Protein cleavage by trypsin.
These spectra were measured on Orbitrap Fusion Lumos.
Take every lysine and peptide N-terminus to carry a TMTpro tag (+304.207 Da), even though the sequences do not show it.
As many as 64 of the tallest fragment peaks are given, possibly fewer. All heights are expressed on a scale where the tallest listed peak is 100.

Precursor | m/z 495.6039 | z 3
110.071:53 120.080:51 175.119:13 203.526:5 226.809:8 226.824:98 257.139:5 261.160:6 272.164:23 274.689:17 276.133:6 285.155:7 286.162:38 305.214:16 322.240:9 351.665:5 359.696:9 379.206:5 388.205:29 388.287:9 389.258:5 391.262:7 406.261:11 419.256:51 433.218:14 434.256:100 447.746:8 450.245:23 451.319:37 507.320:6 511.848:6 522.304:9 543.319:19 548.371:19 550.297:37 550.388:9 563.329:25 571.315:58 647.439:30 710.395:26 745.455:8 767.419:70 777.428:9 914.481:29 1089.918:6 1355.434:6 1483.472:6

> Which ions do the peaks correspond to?
175.119 (y1); 450.245 (y3); 563.329 (y4); 710.395 (y5); 767.419 (y6); 914.481 (y7); 434.256 (b1); 571.315 (b2); 286.162 (b2++); 359.696 (b3++); 388.205 (b4++); 433.218 (y3-NH3); 406.261 (a1); 543.319 (a2); 261.160 (internal-FI); 276.133 (internal-FQ); 110.071 (imm(H)); 120.080 (imm(F)); 305.214 (whole tag)

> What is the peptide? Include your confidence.
1. EHFGFIFQR	confident, 99%

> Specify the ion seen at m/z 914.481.
Peak at m/z 914.481, assigned y7: the last 7 residues (FGFIFQR), charge 1+.